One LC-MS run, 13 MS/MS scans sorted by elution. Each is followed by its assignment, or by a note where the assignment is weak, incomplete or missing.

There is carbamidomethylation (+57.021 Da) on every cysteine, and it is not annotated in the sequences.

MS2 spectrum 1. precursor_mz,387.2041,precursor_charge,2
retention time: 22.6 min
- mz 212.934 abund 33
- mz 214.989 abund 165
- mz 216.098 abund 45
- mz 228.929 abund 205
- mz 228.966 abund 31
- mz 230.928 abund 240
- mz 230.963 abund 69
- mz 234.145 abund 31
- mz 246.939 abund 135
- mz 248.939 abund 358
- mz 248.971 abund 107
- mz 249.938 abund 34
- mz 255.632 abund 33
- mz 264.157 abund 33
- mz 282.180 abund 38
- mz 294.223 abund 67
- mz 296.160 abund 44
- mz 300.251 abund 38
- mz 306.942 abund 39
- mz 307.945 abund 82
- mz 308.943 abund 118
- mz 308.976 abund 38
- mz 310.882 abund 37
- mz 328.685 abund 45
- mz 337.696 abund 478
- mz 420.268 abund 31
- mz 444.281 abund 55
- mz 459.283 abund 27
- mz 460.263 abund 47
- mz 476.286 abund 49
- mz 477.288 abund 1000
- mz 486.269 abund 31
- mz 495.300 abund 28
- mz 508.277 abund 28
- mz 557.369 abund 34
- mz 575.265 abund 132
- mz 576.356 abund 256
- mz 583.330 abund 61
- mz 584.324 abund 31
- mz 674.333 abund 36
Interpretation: VVGGS[+79.9663]LR[+6.0201], 0.99
Theoretical neutral mass: 772.3940 Da
Intensity explained: 35%
From protein: Tyrosine-protein phosphatase non-receptor type 1 (PTPN1, P18031)
Position in protein: 374-380
Measured neutral mass: 772.394 Da
Order not fixed by the main ion series: G3-S5, L6-R7
Labelled peaks: y2 = 294.223 | y4-98 = 420.268 | y5-98 = 477.288 | b6-98 = 495.300 | y5 = 575.265 | y6-98 = 576.356 | y6 = 674.333

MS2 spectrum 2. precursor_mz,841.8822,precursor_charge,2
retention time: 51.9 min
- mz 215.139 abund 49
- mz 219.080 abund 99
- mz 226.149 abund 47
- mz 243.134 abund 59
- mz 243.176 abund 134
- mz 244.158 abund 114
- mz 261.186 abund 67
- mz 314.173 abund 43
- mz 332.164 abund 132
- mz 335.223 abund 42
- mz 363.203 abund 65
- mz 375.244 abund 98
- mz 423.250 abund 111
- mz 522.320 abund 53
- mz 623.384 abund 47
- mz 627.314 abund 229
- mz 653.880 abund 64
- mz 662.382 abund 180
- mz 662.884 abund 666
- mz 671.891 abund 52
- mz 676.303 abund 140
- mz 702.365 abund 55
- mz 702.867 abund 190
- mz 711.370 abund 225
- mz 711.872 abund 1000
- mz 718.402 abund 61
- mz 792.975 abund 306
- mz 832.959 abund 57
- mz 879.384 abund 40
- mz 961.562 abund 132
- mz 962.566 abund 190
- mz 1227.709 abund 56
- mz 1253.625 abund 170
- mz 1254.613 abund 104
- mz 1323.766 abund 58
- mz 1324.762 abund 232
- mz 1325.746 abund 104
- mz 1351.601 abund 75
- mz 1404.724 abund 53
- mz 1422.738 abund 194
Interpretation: M[+15.9949]ALPPQEDATAS[+79.9663]PPR[+6.0201], 0.50 / M[+15.9949]ALPPQEDAT[+79.9663]ASPPR[+6.0201], 0.10
The peaks do not settle the modification site.
Measured neutral mass: 1681.750 Da
Labelled peaks under the best match: b2 = 219.080 | b3 = 332.164 | y3 = 375.244 | y12-98^2 = 627.314 | y12^2 = 676.303 | y12-98 = 1253.625 | y12 = 1351.601

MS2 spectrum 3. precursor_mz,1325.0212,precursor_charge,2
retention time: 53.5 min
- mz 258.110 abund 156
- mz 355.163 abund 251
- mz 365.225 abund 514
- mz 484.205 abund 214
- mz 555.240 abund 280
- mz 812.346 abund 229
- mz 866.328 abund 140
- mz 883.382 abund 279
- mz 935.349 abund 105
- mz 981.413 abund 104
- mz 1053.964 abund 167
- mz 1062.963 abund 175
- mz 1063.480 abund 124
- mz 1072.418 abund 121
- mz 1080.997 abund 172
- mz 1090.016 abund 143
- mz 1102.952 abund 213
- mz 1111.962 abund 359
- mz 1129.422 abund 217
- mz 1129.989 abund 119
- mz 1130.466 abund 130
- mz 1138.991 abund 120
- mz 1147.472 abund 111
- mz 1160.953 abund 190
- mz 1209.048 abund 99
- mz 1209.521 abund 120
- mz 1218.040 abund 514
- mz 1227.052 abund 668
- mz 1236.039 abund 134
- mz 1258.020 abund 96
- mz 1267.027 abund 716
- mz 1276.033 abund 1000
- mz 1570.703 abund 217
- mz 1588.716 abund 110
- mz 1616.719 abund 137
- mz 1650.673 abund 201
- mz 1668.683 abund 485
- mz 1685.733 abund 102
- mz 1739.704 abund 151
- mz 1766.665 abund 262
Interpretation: GAEAPEQEAPEEALGHS[+79.9663]SCSS[+79.9663]PSR[+6.0201], 0.40 / GAEAPEQEAPEEALGHSS[+79.9663]CSS[+79.9663]PSR[+6.0201], 0.25 / GAEAPEQEAPEEALGHSSCS[+79.9663]S[+79.9663]PSR[+6.0201], 0.15
The peaks do not settle the modification site.
Measured neutral mass: 2648.028 Da
Labelled peaks under the best match: b3 = 258.110 | internal PEQ = 355.163 | y3 = 365.225 | internal PEQE = 484.205 | b6 = 555.240 | b8 = 812.346 | y7 = 866.328 | b9 = 883.382 | y8-98 = 935.349 | y20-98^2 = 1111.962 | y10-98 = 1129.422 | y20^2 = 1160.953 | precursor-98^2 = 1276.033 | b16 = 1616.719 | y15-98 = 1668.683 | b17-98 = 1685.733 | y15 = 1766.665

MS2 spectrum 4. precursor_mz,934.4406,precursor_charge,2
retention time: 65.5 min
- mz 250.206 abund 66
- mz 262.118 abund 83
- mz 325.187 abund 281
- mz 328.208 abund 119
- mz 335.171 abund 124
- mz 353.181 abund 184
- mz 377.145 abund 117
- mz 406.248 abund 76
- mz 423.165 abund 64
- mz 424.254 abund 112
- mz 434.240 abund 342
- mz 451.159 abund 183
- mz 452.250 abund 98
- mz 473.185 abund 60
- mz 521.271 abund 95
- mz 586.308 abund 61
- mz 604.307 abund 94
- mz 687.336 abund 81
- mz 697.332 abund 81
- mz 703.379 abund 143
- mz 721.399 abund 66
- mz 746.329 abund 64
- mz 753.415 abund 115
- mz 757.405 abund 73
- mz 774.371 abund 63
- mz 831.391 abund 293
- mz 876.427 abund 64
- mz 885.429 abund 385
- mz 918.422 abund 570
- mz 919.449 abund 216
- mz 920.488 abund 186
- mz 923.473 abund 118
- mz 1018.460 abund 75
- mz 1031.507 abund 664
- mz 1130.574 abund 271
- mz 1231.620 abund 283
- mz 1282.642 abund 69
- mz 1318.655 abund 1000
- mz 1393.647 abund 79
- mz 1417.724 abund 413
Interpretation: SS[+79.9663]PVVSTVLSGSSGSSSTR[+6.0201], 0.80 / S[+79.9663]SPVVSTVLSGSSGSSSTR[+6.0201], 0.20
The peaks do not settle the modification site.
From protein: Protein transport protein Sec24B (SEC24B, O95487)
Position in protein: 310-328
Measured neutral mass: 1866.867 Da
Labelled peaks under the best match: b4-98 = 353.181 | a4 = 423.165 | b4 = 451.159 | b5-98 = 452.250 | y7 = 687.336 | y8 = 774.371 | y9 = 831.391 | y10 = 918.422 | y11 = 1031.507 | y12 = 1130.574 | y13 = 1231.620 | y14 = 1318.655 | y15 = 1417.724

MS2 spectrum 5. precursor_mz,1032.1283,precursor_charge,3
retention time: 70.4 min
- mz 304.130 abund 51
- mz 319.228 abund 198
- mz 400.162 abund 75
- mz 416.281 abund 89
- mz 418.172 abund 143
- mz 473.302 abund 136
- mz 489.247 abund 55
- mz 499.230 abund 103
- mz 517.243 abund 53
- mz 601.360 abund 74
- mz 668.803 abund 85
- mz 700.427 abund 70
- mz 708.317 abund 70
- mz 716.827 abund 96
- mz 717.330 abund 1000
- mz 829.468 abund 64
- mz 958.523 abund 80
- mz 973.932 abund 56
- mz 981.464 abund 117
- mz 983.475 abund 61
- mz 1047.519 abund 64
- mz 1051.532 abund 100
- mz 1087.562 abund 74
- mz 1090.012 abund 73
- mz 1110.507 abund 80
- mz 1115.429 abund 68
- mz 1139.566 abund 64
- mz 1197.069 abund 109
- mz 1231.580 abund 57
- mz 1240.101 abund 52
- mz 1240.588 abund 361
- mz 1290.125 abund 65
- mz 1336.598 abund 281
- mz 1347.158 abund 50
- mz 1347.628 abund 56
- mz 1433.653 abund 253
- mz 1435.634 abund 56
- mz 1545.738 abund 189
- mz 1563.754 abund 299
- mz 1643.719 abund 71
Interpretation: SS[+79.9663]FNVSDVAR[+6.0201]PEAAGSPPEEGGCTEGTPAK[+4.0251], 0.50 / S[+79.9663]SFNVSDVAR[+6.0201]PEAAGSPPEEGGCTEGTPAK[+4.0251], 0.40
The peaks do not settle the modification site.
From protein: Rho GTPase-activating protein 45 (ARHGAP45, Q92619)
Position in protein: 577-606
Measured neutral mass: 3093.363 Da
Labelled peaks under the best match: b3-98 = 304.130 | y3 = 319.228 | b4-98 = 418.172 | b5-98 = 517.243 | y13^2 = 668.803 | y14-18^2 = 708.317 | y14^2 = 717.330 | y10 = 981.464 | b10-98 = 1051.532 | y22^2 = 1090.012 | y11 = 1110.507 | y23^2 = 1139.566 | y24^2 = 1197.069 | y25-18^2 = 1231.580 | y25^2 = 1240.588 | y26^2 = 1290.125 | y13 = 1336.598 | y14 = 1433.653 | b16-98 = 1563.754 | b16-18 = 1643.719

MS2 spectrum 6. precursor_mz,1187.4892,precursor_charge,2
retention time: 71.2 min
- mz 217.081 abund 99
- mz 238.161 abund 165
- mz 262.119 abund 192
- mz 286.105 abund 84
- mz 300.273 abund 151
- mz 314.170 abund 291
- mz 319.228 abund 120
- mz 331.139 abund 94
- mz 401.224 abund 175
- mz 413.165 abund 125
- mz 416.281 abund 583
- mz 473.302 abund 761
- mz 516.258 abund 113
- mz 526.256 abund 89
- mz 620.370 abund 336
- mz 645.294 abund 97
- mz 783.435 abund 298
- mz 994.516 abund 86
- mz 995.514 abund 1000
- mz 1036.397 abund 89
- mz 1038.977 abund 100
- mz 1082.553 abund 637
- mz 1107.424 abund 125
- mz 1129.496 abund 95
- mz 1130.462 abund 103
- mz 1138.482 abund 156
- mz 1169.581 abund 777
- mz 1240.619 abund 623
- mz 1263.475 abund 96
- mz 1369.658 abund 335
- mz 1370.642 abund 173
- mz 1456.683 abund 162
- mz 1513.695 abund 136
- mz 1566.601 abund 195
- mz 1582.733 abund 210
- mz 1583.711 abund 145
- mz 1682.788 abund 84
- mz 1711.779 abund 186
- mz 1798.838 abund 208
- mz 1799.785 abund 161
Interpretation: FNSESES[+79.9663]GSEASSPDYFGPPAK[+4.0251], 0.60 / FNSES[+79.9663]ESGSEASSPDYFGPPAK[+4.0251], 0.20 / FNS[+79.9663]ESESGSEASSPDYFGPPAK[+4.0251], 0.15
The peaks do not settle the modification site.
From protein: HIRA-interacting protein 3 (HIRIP3, Q9BW71)
Position in protein: 96-117
Measured neutral mass: 2372.964 Da
Labelled peaks under the best match: internal SE = 217.081 | b2 = 262.119 | y3 = 319.228 | b3-18 = 331.139 | y4 = 416.281 | y5 = 473.302 | y6 = 620.370 | y7 = 783.435 | y9 = 995.514 | y10 = 1082.553 | b11-98 = 1107.424 | y11 = 1169.581 | y12 = 1240.619 | y13 = 1369.658 | y14 = 1456.683 | y16-98 = 1582.733 | y17-98 = 1711.779

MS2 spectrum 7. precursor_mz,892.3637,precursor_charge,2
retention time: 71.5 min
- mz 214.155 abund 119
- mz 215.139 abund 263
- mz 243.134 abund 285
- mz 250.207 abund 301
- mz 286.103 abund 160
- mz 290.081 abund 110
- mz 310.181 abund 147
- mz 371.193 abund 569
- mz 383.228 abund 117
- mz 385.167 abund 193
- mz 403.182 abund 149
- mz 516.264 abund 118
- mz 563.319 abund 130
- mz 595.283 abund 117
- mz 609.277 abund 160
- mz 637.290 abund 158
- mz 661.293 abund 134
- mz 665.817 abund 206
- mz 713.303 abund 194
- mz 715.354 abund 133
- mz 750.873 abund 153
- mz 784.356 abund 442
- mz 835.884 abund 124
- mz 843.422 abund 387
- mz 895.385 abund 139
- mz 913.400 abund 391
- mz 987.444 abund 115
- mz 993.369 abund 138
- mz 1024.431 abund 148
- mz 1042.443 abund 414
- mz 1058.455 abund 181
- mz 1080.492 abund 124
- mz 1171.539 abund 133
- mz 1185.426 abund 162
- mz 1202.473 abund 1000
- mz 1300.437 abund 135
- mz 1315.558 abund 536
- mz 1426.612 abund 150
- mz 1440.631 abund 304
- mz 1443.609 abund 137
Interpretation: LEQLCEEFS[+79.9663]EEER[+6.0201], 0.99
Theoretical neutral mass: 1782.7115 Da
Intensity explained: 52%
From protein: Gametogenetin-binding protein 2 (GGNBP2, Q9H3C7)
Position in protein: 352-364
Measured neutral mass: 1782.713 Da
Order not fixed by the main ion series: L1-E2, C5-E11, E12-R13
Labelled peaks: a2 = 215.139 | b2 = 243.134 | internal CE = 290.081 | y2 = 310.181 | b3 = 371.193 | y5-98 = 637.290 | y6-98 = 784.356 | y7-98 = 913.400 | y7-18 = 993.369 | y8-98 = 1042.443 | y9-98 = 1202.473 | y9 = 1300.437 | y10-98 = 1315.558 | y11-98 = 1443.609

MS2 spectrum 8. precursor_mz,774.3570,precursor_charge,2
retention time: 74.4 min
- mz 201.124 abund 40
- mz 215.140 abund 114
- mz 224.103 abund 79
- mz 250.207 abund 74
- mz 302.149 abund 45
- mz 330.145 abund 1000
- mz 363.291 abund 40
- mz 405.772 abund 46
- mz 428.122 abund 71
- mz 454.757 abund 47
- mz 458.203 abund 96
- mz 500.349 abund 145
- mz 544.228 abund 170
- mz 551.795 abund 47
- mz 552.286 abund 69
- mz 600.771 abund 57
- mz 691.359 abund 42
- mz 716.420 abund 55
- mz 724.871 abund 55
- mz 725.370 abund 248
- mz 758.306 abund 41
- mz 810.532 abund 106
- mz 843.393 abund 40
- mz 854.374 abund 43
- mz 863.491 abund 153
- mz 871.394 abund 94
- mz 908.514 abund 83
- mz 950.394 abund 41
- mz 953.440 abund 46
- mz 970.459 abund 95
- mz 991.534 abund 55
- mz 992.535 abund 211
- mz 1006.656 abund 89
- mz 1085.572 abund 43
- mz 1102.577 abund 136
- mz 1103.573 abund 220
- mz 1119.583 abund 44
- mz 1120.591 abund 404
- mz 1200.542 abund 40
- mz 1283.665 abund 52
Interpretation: S[+79.9663]PYQEFTDHLVK[+4.0251], 0.99
Theoretical neutral mass: 1546.7007 Da
Intensity explained: 73%
From protein: Small ribosomal subunit protein uS5 (RPS2, P15880)
Position in protein: 264-275
Measured neutral mass: 1546.699 Da
Order not fixed by the main ion series: S1-P2, T7-D8, V11-K12
Labelled peaks: y2 = 250.207 | b3-98 = 330.145 | y3 = 363.291 | b3 = 428.122 | b4-98 = 458.203 | y4 = 500.349 | b9-98^2 = 544.228 | y9-18^2 = 551.795 | y9-17^2 = 552.286 | b10-98^2 = 600.771 | y6 = 716.420 | precursor-98^2 = 725.370 | y7 = 863.491 | b8-98 = 950.394 | y8 = 992.535 | y9-18 = 1102.577 | y9-17 = 1103.573 | y9 = 1120.591 | b10-98 = 1200.542 | y10 = 1283.665

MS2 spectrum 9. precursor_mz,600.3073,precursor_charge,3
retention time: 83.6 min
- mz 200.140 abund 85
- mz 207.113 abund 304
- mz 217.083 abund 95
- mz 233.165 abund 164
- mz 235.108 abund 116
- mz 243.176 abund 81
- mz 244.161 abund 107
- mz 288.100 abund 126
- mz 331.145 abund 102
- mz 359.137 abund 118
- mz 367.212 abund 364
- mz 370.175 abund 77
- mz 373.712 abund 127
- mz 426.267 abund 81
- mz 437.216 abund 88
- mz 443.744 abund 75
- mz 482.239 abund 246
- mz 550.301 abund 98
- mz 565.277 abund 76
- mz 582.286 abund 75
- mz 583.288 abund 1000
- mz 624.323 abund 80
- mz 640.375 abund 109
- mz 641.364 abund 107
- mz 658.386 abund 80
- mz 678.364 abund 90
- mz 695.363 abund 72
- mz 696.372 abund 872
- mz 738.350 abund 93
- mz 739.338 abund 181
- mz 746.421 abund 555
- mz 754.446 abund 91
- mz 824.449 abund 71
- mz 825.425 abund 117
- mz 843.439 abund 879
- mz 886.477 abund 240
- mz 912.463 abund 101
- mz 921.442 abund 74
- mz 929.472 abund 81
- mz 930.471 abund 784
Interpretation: QK[+4.0251]S[+79.9663]LTNLSFLTDSEK[+4.0251], 0.85 / QK[+4.0251]SLT[+79.9663]NLSFLTDSEK[+4.0251], 0.15
The peaks do not settle the modification site.
Theoretical neutral mass: 1797.9001 Da
Intensity explained: 67%
From protein: Neuron navigator 1 (NAV1, Q8NEY1)
Position in protein: 88-102
Measured neutral mass: 1797.900 Da
Order not fixed by the main ion series: Q1-L7, S13-K15
Labelled peaks under the best match: internal SF-28 = 207.113 | internal TD = 217.083 | internal SF = 235.108 | b2-18 = 243.176 | b2-17 = 244.161 | y3 = 367.212 | y4 = 482.239 | y5-18 = 565.277 | y5 = 583.288 | b6-98 = 658.386 | y6-18 = 678.364 | y6 = 696.372 | b6-18 = 738.350 | b6-17 = 739.338 | y7-18 = 825.425 | y7 = 843.439 | y8-18 = 912.463 | y8 = 930.471

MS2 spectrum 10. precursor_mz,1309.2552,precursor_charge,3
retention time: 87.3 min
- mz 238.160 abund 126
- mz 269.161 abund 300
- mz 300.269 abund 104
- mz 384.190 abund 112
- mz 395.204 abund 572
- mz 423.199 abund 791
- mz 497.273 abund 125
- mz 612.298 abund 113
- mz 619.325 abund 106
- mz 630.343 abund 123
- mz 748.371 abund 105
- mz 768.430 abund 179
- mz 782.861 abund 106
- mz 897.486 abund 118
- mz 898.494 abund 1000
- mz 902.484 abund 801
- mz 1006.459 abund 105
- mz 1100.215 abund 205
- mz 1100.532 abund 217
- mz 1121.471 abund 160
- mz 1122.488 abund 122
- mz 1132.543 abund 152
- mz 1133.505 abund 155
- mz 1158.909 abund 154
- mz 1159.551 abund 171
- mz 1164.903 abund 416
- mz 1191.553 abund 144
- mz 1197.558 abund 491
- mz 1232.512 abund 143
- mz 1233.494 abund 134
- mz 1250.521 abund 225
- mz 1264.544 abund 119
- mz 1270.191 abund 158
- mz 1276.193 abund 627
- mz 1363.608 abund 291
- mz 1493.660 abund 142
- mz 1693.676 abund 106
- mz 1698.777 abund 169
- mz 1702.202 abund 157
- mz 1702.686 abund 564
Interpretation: S[+79.9663]PAPPPPAVFPAAR[+6.0201]PEPGDGLSS[+79.9663]PAGGSYETGDR[+6.0201]DDGR[+6.0201], 0.50 / S[+79.9663]PAPPPPAVFPAAR[+6.0201]PEPGDGLS[+79.9663]SPAGGSYETGDR[+6.0201]DDGR[+6.0201], 0.05
The peaks do not settle the modification site.
Measured neutral mass: 3924.744 Da
Labelled peaks under the best match: y2 = 238.160 | y5 = 630.343 | y15^2 = 782.861 | b23-98^2 = 1132.543 | b12-18 = 1191.553 | y35^3 = 1197.558 | y24-18^2 = 1233.494 | y11-18 = 1264.544 | y33^2 = 1698.777

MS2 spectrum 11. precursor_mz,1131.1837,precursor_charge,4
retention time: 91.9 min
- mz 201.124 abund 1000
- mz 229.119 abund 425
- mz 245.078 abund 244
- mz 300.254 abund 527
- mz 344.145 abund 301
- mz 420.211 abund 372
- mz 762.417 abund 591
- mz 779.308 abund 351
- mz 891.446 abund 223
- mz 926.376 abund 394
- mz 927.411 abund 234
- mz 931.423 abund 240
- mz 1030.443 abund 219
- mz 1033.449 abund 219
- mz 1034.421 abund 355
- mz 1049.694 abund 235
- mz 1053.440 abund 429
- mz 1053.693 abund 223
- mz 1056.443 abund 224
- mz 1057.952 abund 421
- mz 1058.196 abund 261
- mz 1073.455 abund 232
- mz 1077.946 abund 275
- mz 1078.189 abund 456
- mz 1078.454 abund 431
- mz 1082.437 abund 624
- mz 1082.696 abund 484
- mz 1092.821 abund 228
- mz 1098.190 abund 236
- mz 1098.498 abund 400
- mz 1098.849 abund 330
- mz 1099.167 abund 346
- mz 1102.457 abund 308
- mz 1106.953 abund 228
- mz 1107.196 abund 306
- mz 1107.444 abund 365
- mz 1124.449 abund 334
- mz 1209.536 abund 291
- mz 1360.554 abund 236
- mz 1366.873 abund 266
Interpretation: DLDEEGS[+79.9663]EKELHENVLDKELEENDS[+79.9663]ENS[+79.9663]EFEDDGSEK, 0.40
Measured neutral mass: 4520.706 Da
Labelled peaks: a2 = 201.124 | b2 = 229.119 | b3 = 344.145 | y4 = 420.211 | y7 = 779.308 | y8 = 926.376 | y10-98 = 1124.449

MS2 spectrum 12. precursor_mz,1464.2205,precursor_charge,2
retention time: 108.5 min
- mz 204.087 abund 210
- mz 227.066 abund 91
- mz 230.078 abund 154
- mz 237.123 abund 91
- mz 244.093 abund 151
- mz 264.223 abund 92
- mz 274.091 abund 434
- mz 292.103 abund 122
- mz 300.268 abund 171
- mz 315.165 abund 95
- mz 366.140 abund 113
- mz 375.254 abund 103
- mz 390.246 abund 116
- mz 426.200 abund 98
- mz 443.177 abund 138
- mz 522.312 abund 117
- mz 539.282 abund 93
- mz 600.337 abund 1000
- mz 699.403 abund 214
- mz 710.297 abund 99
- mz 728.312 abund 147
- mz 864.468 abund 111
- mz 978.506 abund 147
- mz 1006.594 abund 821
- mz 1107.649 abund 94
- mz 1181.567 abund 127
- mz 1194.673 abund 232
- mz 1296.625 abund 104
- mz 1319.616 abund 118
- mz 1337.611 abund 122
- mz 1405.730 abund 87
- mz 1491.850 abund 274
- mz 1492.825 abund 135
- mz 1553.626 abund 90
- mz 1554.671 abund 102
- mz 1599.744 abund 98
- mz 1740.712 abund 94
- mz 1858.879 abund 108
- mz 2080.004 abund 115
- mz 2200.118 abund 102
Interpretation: SPEEPSTPGTVVSS[+79.9663]PSISTPPIVPDIQK via the M+1 peak, 0.75 / SPEEPSTPGTVVS[+79.9663]SPSISTPPIVPDIQK via the M+1 peak, 0.15
The peaks do not settle the modification site.
From protein: Pre-mRNA cleavage complex 2 protein Pcf11 (PCF11, O94913)
Position in protein: 169-196
Measured neutral mass: 2926.426 Da (M+1 peak)
Labelled peaks under the best match: b4 = 443.177 | y5 = 600.337 | y6 = 699.403 | b7-18 = 710.297 | b7 = 728.312 | y9 = 1006.594 | y10 = 1107.649 | b12 = 1181.567 | y11 = 1194.673 | b14-98 = 1337.611 | y14 = 1491.850

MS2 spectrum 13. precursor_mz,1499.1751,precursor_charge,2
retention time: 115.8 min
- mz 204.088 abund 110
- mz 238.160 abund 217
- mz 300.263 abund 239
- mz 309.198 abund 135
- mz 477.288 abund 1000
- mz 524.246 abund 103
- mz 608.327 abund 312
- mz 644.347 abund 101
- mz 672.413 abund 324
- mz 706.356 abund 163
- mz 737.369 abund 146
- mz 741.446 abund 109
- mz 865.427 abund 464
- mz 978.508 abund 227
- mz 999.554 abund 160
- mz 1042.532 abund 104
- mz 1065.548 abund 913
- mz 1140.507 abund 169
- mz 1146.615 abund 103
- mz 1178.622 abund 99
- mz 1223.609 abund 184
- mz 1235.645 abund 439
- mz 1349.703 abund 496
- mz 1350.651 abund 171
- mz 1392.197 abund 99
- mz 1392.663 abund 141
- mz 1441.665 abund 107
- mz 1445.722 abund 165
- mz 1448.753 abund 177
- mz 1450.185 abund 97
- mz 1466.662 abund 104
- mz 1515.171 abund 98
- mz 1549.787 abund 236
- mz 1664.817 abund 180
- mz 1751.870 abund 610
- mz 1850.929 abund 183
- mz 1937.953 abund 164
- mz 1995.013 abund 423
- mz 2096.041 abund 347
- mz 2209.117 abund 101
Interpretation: ATNS[+79.9663]PAS[+79.9663]ITGSVSDTVNGISIQEMPAAGR[+6.0201], 0.85 / AT[+79.9663]NSPAS[+79.9663]ITGSVSDTVNGISIQEMPAAGR[+6.0201], 0.10
The peaks do not settle the modification site.
Theoretical neutral mass: 2996.3295 Da
Intensity explained: 75%
From protein: Chromatin-remodeling ATPase INO80 (INO80, Q9ULG1)
Position in protein: 1396-1424
Measured neutral mass: 2996.336 Da
Order not fixed by the main ion series: A1-S7, P25-A26, G28-R29
Labelled peaks under the best match: y2 = 238.160 | y3 = 309.198 | y5 = 477.288 | b6-98 = 524.246 | y6 = 608.327 | y7 = 737.369 | y8 = 865.427 | y9 = 978.508 | y10 = 1065.548 | y11 = 1178.622 | y25-98^2 = 1223.609 | y12 = 1235.645 | y13 = 1349.703 | y14 = 1448.753 | precursor-98^2 = 1450.185 | y15 = 1549.787 | y16 = 1664.817 | y17 = 1751.870 | y18 = 1850.929 | y19 = 1937.953 | y20 = 1995.013 | y21 = 2096.041 | y22 = 2209.117

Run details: Species sampled: Homo sapiens. Sample conditions: strain: Jurkat (CD22BBz CAR clone) co-incubated with NALM6; material: cells; time: 15 min co-incubation; extract: phosphopeptides (TiO2 and Fe-NTA enrichment); fraction: high pH fraction 5. Proteolysis: trypsin. Spectra from Q Exactive HF-X, fragmentation method HCD.